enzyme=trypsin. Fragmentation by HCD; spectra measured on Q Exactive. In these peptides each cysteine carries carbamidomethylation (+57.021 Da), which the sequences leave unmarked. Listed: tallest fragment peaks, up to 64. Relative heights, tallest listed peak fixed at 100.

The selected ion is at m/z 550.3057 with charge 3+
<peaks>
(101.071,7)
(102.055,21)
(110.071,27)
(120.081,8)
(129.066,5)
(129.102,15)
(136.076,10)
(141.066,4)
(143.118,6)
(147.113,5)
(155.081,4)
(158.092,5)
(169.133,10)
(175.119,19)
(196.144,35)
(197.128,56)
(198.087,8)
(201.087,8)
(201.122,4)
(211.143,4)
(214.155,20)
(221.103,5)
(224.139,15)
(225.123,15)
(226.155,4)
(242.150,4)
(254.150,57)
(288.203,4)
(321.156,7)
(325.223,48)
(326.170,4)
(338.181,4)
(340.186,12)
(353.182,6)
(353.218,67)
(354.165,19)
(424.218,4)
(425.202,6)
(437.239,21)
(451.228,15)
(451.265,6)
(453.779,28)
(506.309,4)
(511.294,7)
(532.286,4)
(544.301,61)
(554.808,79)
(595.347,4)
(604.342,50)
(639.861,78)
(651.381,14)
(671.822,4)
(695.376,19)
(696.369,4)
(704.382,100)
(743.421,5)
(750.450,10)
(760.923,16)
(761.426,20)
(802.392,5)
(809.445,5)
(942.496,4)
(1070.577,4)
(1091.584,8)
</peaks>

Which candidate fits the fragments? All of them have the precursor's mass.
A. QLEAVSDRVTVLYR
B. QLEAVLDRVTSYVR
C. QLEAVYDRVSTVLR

A.

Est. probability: 0.99
Peak assignments: [(101.071, "a1"), (102.055, "immonium E"), (136.076, "immonium Y"), (158.092, "y1-NH3"), (175.119, "y1"), (201.087, "int EA"), (201.122, "int VT"), (214.155, "a2"), (224.139, "b2-H2O"), (225.123, "b2-NH3"), (242.150, "b2"), (321.156, "y2-NH3"), (338.181, "y2"), (353.182, "b3-H2O"), (354.165, "b3-NH3"), (424.218, "b4-H2O"), (425.202, "b4-NH3"), (451.265, "y3"), (453.779, "y7²⁺"), (511.294, "y8²⁺"), (544.301, "p-H2O³⁺"), (554.808, "y9²⁺"), (604.342, "y10²⁺"), (639.861, "y11²⁺"), (651.381, "y5"), (695.376, "y12-H2O²⁺"), (704.382, "y12²⁺"), (750.450, "y6"), (760.923, "y13²⁺"), (761.426, "y13²⁺ 13C"), (1091.584, "y9-NH3")]